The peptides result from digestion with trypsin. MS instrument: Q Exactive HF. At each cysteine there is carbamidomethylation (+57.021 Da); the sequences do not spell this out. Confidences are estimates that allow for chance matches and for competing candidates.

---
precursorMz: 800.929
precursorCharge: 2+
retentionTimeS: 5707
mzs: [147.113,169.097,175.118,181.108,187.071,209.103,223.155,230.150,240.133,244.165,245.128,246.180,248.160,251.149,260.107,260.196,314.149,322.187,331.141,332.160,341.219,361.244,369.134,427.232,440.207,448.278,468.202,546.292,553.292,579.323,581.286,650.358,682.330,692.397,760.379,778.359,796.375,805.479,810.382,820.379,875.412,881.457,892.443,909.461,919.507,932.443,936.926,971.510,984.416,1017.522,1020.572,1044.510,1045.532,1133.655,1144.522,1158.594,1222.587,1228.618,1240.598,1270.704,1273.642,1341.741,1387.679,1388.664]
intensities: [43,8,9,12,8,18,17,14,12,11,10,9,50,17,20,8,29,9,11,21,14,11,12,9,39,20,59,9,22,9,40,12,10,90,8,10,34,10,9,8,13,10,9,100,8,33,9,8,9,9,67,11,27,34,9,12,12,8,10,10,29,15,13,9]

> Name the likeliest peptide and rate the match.
#1 VCAHITNIPFSITK (near certain)

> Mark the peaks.
| m/z | ion |
|---|---|
| 147.113 | y(1) |
| 248.160 | y(2) |
| 361.244 | y(3) |
| 448.278 | y(4) |
| 692.397 | y(6) |
| 805.479 | y(7) |
| 1020.572 | y(9) |
| 1133.655 | y(10) |
| 1270.704 | y(11) |
| 1341.741 | y(12) |
| 260.107 | b(2) |
| 331.141 | b(3) |
| 468.202 | b(4) |
| 581.286 | b(5) |
| 682.330 | b(6) |
| 796.375 | b(7) |
| 909.461 | b(8) |
| 230.150 | y(2)-H2O |
| 778.359 | b(7)-H2O |
| 440.207 | a(4) |
| 553.292 | a(5) |
| 181.108 | int AH-CO |
| 209.103 | int AH |
| 223.155 | int HI-CO |
| 245.128 | int PF |
| 251.149 | int HI |
| 314.149 | int PFS-H2O |
| 322.187 | int AHI |
| 332.160 | int PFS |
| 369.134 | int CAH |
| 546.292 | int PFSIT |

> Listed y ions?
y1, y2, y3, y4, y6, y7, y9, y10, y11 and y12.